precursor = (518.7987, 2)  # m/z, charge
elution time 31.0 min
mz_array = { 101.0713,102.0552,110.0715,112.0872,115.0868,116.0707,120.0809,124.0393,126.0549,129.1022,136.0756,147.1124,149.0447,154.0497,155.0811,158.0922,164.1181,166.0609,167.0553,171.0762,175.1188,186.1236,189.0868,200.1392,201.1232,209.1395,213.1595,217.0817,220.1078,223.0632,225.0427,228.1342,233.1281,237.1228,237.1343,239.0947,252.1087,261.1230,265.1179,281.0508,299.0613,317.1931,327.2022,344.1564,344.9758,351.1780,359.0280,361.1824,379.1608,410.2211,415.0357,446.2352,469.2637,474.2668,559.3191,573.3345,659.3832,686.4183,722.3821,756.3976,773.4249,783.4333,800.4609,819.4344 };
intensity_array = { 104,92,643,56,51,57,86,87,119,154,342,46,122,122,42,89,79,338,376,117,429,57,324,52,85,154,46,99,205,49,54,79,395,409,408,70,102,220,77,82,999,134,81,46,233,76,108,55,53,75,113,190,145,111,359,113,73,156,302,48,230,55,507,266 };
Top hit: VHNLVIGER, probability 0.99
Molecular formula: C45H77N15O13; Monoisotopic mass: 1035.5825 Da; Error: +0.3 ppm; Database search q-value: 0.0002; Protein's organism: Synechococcus elongatus; Order taken from the database: G7-E8
Interpreted peaks: 102.0552: imm E | 110.0715: imm H | 112.0872: imm R-NH3 | 158.0922: y1-NH3 | 175.1188: y1 | 209.1395: a2 | 237.1343: b2 | 327.2022: internal NLV | 344.1564: y3-NH3 | 351.1780: b3 | 361.1824: y3 | 469.2637: y8^2 | 474.2668: y4 | 573.3345: y5 | 659.3832: b6-NH3 | 686.4183: y6 | 783.4333: y7-NH3 | 800.4609: y7

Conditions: The sample was taken from Synechococcus elongatus PCC 7942 = FACHB-805. Sample details: strain: PCC 7942; material: isolated thylakoid membranes; genotype: wild type; medium: BG11; treatment: growth light (40 µmol photons m-2 s-1); time: 14 days. Digestion protease: trypsin. Analysis was carried out on Q Exactive.